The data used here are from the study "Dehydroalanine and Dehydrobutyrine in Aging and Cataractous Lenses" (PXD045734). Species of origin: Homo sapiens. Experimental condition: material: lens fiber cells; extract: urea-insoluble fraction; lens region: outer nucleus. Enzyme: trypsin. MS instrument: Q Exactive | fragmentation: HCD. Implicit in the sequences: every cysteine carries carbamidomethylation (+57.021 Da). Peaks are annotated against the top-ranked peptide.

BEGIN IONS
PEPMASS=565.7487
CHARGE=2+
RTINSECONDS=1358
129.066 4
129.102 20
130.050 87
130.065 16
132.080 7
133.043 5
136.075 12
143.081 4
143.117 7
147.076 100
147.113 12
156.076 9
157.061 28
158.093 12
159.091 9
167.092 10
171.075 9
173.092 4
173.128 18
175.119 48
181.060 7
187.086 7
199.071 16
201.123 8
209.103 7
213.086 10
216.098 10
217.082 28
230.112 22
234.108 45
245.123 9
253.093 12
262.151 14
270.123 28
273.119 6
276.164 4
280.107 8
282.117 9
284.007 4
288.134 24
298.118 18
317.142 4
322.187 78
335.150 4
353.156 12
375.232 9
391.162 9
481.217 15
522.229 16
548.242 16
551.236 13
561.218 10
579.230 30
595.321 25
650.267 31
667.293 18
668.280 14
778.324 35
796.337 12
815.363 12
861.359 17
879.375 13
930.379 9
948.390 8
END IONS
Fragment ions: 147.076 -> y1 +Q, 234.108 -> y2 +S, 815.363 -> y8, 668.280 -> b6, 796.337 -> b7 +Q, 129.066 -> y1-H2O, 130.050 -> y1-NH3, 216.098 -> y2-H2O, 217.082 -> y2-NH3, 317.142 -> y3-H2O, 298.118 -> b2-H2O, 579.230 -> b5-H2O, 650.267 -> b6-H2O, 778.324 -> b7-H2O, 879.375 -> b8-H2O, 288.134 -> a2, 209.103 -> internal-HA, 230.112 -> internal-QT, 282.117 -> internal-GSH, 353.156 -> internal-GSHA, 159.091 -> imm(W)
Likeliest peptide: EWGSHAQTSQ 99%
Theoretical neutral mass: 1129.4789 Da; Precursor error: +3.5 ppm; Share of listed intensity explained: 47%; Cleavages seen: 5 of 9; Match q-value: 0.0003; From protein: Beta-crystallin A3 (CRYBA1, P05813); Precursor neutral mass: 1129.483 Da